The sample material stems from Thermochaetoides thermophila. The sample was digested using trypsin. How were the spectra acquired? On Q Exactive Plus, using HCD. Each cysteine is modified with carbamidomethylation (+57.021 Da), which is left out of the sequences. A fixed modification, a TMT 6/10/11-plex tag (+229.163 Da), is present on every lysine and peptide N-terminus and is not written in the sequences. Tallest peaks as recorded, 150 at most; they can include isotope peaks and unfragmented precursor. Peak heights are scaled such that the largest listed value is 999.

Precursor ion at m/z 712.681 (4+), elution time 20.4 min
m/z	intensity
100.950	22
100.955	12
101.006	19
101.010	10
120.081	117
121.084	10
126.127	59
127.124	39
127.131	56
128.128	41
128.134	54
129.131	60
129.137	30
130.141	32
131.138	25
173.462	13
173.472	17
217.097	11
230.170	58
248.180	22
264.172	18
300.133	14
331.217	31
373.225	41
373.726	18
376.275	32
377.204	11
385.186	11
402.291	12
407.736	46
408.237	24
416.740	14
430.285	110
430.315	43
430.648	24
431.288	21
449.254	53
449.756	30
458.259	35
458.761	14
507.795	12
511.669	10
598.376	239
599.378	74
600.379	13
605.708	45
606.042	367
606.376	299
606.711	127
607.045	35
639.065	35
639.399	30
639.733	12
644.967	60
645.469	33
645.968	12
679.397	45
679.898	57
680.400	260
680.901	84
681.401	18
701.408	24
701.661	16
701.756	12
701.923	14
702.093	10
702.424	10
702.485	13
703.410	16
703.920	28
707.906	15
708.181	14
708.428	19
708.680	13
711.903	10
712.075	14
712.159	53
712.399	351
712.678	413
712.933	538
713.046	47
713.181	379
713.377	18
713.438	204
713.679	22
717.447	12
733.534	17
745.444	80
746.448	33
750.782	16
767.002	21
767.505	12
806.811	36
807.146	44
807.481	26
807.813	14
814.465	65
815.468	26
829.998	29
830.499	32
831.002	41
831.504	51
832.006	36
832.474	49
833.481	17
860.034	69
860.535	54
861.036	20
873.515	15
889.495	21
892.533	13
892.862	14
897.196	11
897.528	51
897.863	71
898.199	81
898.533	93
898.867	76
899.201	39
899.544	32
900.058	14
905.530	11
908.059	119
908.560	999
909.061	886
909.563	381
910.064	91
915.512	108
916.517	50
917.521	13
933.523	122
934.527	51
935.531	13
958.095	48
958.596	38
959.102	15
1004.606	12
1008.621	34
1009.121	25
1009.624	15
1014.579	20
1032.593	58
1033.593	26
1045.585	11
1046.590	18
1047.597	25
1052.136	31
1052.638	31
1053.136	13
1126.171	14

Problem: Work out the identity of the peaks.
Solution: 376.275: y1+ | 733.534: y2+ | 644.967: y5++ | 430.315: y5+++ | 702.485: y6++ | 767.002: y7++ | 511.669: y7+++ | 860.034: y9++ | 908.560: y10++ | 606.042: y10+++ | 958.095: y11++ | 639.065: y11+++ | 1008.621: y12++ | 1052.136: y13++ | 701.756: y13+++ | 750.782: y14+++ | 806.811: y16+++ | 331.217: b1+ | 430.285: b2+ | 598.376: b4+ | 745.444: b5+ | 832.474: b6+ | 933.523: b7+ | 1032.593: b8+ | 814.465: b6-H2O+ | 915.512: b7-H2O+ | 1014.579: b8-H2O+ | 402.291: a2+ | 717.447: a5+ | 905.530: a7+ | 708.181: prec-H2O++++ | 708.428: prec-NH3++++ | 712.678: prec++++ | 120.081: immonium F | 230.170: tag ion | 126.127: reporter ion | 127.124: reporter ion | 127.131: reporter ion | 128.128: reporter ion | 128.134: reporter ion | 129.131: reporter ion | 129.137: reporter ion | 130.141: reporter ion | 131.138: reporter ion | 121.084: immonium F isotope | 430.648: y5+++ isotope | 431.288: b2+ isotope | 599.378: b4+ isotope | 600.379: b4+ 2nd isotope | 606.376: y10+++ isotope | 606.711: y10+++ 2nd isotope | 607.045: y10+++ 3rd isotope | 639.399: y11+++ isotope | 639.733: y11+++ 2nd isotope | 645.469: y5++ isotope | 645.968: y5++ 2nd isotope | 702.093: y13+++ isotope | 702.424: y13+++ 2nd isotope | 708.680: prec-NH3++++ isotope | 712.933: prec++++ isotope | 713.181: prec++++ 2nd isotope | 746.448: b5+ isotope | 767.505: y7++ isotope | 807.146: y16+++ isotope | 807.481: y16+++ 2nd isotope | 807.813: y16+++ 3rd isotope | 815.468: b6-H2O+ isotope | 833.481: b6+ isotope | 860.535: y9++ isotope | 861.036: y9++ 2nd isotope | 909.061: y10++ isotope | 909.563: y10++ 2nd isotope | 910.064: y10++ 3rd isotope | 916.517: b7-H2O+ isotope | 917.521: b7-H2O+ 2nd isotope | 934.527: b7+ isotope | 935.531: b7+ 2nd isotope | 958.596: y11++ isotope | 959.102: y11++ 2nd isotope | 1009.121: y12++ isotope | 1009.624: y12++ 2nd isotope | 1033.593: b8+ isotope | 1052.638: y13++ isotope | 1053.136: y13++ 2nd isotope

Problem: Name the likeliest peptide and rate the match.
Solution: TVPAFSTVPGEEDKVVKK
Match confidence: high, 99%

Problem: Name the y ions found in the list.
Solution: y1, y2, y5, y6, y7, y9, y10, y11, y12, y13, y14 and y16.